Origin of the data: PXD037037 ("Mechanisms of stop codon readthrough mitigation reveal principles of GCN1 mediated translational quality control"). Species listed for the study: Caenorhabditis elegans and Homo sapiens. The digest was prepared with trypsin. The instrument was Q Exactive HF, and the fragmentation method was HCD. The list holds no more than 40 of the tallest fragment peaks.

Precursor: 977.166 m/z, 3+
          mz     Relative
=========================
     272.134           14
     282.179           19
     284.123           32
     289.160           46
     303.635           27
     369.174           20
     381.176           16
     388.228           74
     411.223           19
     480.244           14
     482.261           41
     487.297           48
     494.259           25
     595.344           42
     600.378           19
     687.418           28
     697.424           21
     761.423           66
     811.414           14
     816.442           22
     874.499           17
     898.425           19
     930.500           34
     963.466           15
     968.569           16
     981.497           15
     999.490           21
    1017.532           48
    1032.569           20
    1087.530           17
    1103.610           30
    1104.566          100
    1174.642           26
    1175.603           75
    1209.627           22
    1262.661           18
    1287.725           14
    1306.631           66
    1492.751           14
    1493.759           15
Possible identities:
1) IDGPVISESTPIAETIMASSNESLVVNR [99%]
Formula: C124H209N33O46S
Monoisotopic mass: 2928.4750 Da
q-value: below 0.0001
Protein match: Lamina-associated polypeptide 2, isoforms beta/gamma (TMPO, P42167)
Residues: 270-297
Organism: Homo sapiens
Precursor neutral mass: 2928.476 Da
Annotated peaks: 289.160 is y2, 388.228 is y3, 487.297 is y4, 600.378 is y5, 687.418 is y6, 816.442 is y7, 930.500 is y8, 1017.532 is y9, 1104.566 is y10, 1175.603 is y11, 1306.631 is y12, 482.261 is b5, 595.344 is b6, 811.414 is b8, 999.490 is b10, 1209.627 is b12, 272.134 is y2-NH3, 1087.530 is y10-NH3, 981.497 is b10-H2O, 1262.661 is b13-H2O, 1492.751 is b15-H2O, 282.179 is internal-PIA, 369.174 is internal-DGPV, 411.223 is internal-PIAE, 1493.759 is b15-H2O iso1